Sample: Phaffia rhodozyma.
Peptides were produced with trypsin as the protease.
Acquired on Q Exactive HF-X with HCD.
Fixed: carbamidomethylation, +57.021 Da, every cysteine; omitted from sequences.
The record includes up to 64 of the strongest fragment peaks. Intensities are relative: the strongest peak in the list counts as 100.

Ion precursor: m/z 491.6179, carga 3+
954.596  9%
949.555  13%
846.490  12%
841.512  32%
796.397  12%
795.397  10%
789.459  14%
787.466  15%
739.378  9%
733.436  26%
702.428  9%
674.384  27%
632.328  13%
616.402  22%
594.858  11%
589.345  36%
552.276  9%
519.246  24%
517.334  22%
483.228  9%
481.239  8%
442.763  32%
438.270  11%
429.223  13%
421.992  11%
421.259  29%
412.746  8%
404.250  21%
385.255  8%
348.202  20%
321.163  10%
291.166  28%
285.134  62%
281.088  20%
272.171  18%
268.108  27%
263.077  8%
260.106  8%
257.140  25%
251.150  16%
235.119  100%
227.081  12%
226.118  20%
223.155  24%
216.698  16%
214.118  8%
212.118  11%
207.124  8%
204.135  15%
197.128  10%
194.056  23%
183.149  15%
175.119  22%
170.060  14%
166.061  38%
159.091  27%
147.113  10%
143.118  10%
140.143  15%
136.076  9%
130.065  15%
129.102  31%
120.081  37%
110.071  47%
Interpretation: FHPHLPQVLLSGK
How sure: 99%
Theoretical neutral mass: 1471.8300 Da
Cleavages seen: 9 of 12
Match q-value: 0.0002
Species: Phaffia rhodozyma
Precursor neutral mass: 1471.832 Da
Stretches of unproven order: F1-H2, P3-H4, P6-Q7
Peak identities:
* 110.071 = immonium H
* 120.081 = immonium F
* 129.102 = y1-18
* 147.113 = y1
* 204.135 = y2
* 257.140 = a2
* 285.134 = b2
* 291.166 = y3
* 348.202 = internal-PHL
* 404.250 = y4
* 412.746 = y8-17^2+
* 421.259 = y8^2+
* 429.223 = b7^2+
* 438.270 = internal-LPQV
* 517.334 = y5
* 519.246 = b4
* 594.858 = y11^2+
* 616.402 = y6
* 632.328 = b5
* 841.512 = y8
* 954.596 = y9